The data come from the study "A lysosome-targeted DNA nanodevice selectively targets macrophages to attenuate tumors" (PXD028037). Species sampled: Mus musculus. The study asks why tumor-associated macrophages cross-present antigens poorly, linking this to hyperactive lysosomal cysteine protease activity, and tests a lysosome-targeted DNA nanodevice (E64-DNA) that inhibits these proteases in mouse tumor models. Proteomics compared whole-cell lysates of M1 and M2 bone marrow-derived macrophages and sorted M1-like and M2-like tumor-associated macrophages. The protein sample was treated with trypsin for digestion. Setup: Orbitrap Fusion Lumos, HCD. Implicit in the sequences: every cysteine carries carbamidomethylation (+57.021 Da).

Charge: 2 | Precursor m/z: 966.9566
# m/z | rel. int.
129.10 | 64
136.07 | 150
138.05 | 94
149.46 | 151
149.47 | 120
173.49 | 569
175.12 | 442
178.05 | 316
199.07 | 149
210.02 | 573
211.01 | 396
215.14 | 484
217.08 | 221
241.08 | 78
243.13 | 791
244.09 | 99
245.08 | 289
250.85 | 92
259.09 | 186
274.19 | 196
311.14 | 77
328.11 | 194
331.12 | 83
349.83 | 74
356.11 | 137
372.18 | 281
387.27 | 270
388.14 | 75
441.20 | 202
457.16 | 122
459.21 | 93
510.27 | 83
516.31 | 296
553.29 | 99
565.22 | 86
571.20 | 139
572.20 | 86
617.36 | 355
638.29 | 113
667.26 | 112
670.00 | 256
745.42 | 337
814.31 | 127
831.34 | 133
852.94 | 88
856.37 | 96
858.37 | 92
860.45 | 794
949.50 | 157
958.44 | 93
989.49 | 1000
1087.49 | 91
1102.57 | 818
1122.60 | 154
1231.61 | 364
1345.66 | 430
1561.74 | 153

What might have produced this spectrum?
LEESENELEDQTELVR
Confidence in the match: 0.99

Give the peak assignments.
y(1)	175.12
y(2)	274.19
y(3)	387.27
y(4)	516.31
y(5)	617.36
y(6)	745.42
y(7)	860.45
y(8)	989.49
y(9)	1102.57
y(10)	1231.61
y(11)	1345.66
y(13)	1561.74
b(2)	243.13
b(3)	372.18
b(4)	459.21
b(7)	831.34
b(4)-18	441.20
b(7)-17	814.31
a(2)	215.14
p-17(2+)	958.44
internal-ES-18	199.07
internal-ES	217.08
internal-EE-18	241.08
internal-EN	244.09
internal-ED	245.08
internal-EE	259.09
internal-SEN	331.12